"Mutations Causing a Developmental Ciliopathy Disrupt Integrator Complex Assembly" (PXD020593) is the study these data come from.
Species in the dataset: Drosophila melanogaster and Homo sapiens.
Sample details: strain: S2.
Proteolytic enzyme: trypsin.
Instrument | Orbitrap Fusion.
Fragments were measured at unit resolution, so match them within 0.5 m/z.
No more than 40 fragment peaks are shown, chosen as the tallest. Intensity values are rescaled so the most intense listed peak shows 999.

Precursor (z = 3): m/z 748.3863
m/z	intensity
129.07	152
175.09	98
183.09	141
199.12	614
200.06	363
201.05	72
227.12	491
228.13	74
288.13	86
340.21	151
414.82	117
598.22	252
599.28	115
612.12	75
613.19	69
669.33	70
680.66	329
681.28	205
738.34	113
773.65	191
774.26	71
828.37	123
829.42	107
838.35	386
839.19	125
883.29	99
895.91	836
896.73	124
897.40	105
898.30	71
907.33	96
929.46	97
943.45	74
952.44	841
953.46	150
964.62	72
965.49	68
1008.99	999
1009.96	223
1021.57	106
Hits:
1. LIILDEADAMTNDAQNALRR | secure, 99%
Calculated mass: 2242.1376 Da | Mass error: -0.2 ppm | Bond coverage: 10 of 19 | Protein's organism: Drosophila melanogaster | Neutral mass: 2242.137 Da | Order taken from the database: A9-N12, A14-R19
Peak annotations: 175.09 = y1; 828.37 = y7; 414.82 = y7++; 943.45 = y8; 680.66 = y12++; 738.34 = y13++; 773.65 = y14++; 838.35 = y15++; 895.91 = y16++; 952.44 = y17++; 1008.99 = y18++; 227.12 = b2; 340.21 = b3; 883.29 = b8; 199.12 = a2; 669.33 = a6